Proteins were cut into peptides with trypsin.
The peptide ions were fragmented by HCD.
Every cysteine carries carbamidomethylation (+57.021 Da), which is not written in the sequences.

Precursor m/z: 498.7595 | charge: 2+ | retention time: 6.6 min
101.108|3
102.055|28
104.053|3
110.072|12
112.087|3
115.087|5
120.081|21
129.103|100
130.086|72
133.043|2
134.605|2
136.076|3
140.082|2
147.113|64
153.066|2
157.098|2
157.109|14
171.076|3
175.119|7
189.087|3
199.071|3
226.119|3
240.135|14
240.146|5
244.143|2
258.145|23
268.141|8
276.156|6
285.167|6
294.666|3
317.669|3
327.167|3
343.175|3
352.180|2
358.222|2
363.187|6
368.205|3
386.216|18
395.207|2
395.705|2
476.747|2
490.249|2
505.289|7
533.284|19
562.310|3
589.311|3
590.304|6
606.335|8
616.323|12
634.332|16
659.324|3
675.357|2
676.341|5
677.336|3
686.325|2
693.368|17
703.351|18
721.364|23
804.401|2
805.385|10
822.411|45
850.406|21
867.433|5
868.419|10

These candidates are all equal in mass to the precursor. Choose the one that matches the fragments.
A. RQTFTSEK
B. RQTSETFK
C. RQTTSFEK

Select A (RQTFTSEK). Per candidate, the matched b and y ions number 10 for A, 4 for B and 6 for C.

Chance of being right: 99%
Interpreted peaks: y1 = 147.113, y2 = 276.156, y3 = 363.187, b2 = 285.167, b3 = 386.216, b4 = 533.284, b5 = 634.332, b5^2+ = 317.669, b6 = 721.364, b7 = 850.406, y1-18 = 129.103, y1-17 = 130.086, y2-18 = 258.145, b2-17 = 268.141, b3-18 = 368.205, b5-18 = 616.323, b6-18 = 703.351, b6-18^2+ = 352.180, a3 = 358.222, a4 = 505.289, a5 = 606.335, a6 = 693.368, a7 = 822.411, precursor-17^2+ = 490.249, internal-TS-18 = 171.076, internal-TS = 189.087, Imm-K = 101.108, Imm-E = 102.055, Imm-R-17 = 112.087, Imm-F = 120.081